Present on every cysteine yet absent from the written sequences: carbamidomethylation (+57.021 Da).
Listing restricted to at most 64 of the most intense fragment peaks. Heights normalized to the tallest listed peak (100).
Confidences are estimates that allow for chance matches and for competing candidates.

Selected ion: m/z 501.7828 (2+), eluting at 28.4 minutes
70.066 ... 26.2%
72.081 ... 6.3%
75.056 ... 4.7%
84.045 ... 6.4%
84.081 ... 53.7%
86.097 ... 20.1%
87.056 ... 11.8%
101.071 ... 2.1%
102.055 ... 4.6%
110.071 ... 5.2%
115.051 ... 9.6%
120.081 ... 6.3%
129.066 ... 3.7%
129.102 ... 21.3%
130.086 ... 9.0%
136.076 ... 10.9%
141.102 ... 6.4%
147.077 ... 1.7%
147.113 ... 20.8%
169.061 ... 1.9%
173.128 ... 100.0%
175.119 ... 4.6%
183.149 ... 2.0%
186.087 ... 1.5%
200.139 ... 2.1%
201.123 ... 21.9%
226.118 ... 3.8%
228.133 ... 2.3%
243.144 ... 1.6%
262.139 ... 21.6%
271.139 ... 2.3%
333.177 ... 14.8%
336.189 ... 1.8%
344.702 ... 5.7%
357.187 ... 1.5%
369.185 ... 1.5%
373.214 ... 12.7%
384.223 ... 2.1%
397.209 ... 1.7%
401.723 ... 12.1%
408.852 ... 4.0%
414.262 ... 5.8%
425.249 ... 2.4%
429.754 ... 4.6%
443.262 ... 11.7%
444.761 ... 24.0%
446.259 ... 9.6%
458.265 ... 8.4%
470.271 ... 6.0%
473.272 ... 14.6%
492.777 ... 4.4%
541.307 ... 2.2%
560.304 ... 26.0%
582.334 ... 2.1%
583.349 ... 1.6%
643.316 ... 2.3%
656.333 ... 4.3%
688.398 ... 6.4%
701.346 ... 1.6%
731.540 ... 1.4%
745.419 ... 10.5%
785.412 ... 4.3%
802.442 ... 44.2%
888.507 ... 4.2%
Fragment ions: {"147.113": "y1", "262.139": "y2", "333.177": "y3", "446.259": "y4", "560.304": "y5", "802.442": "y6", "401.723": "y6²⁺", "458.265": "y7²⁺", "201.123": "b2", "443.262": "b3", "129.102": "y1-H2O", "130.086": "y1-NH3", "785.412": "y6-NH3", "425.249": "b3-H2O", "173.128": "a2", "492.777": "p-H2O²⁺", "200.139": "internal NL-CO", "228.133": "internal NL", "357.187": "internal K[GG]N", "470.271": "internal LK[GG]N", "541.307": "internal K[GG]NLA", "84.081": "immonium K-NH3", "86.097": "immonium L/I", "87.056": "immonium N"}
Candidates, best first:
1) SLK[GG]NLADK, probability 99%
PTMs: a diglycine remnant of ubiquitin on K3; Molecular formula: C42H75N13O15; Calculated mass: 1001.5506 Da; Intensity explained: 66%; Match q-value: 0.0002; From protein: Protein mono-ADP-ribosyltransferase PARP9 (Parp9, Q8CAS9); Residues: 748-755; Protein's organism: Mus musculus; Order not fixed by the main ion series: none

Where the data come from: The biological source of the sample is Mus musculus. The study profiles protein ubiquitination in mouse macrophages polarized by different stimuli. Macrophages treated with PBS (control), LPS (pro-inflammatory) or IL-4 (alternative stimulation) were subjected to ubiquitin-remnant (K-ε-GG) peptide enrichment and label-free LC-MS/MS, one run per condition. Digestion was done with trypsin. Tandem mass spectra were obtained on Q Exactive by means of HCD fragmentation.